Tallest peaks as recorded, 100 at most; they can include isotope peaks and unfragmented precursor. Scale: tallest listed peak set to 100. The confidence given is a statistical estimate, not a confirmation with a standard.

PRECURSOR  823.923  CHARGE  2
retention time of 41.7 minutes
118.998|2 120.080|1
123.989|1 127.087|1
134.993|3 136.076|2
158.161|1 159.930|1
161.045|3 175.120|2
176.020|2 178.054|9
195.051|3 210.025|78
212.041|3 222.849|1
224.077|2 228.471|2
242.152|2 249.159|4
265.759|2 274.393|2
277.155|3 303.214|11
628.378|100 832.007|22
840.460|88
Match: YLTNSDIPDPLDKR
Conf.: 0.90
Elemental formula: C72H115N19O25; Calculated mass: 1645.8312 Da; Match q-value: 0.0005; Measured neutral mass: 1645.831 Da
Interpreted peaks: y5 = 628.378, y7 = 840.460, y2 = 303.214, a2 = 249.159, b2 = 277.155, y1 = 175.120, imm Y = 136.076

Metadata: The sample derives from Clavibacter nebraskensis NCPPB 2581. Sample details: material: bacterial secretome; strain: DOAB232 (weakly aggressive); medium: tomato xylem sap (non-host). Proteins were cut into peptides with trypsin. Acquisition instrument: Q Exactive.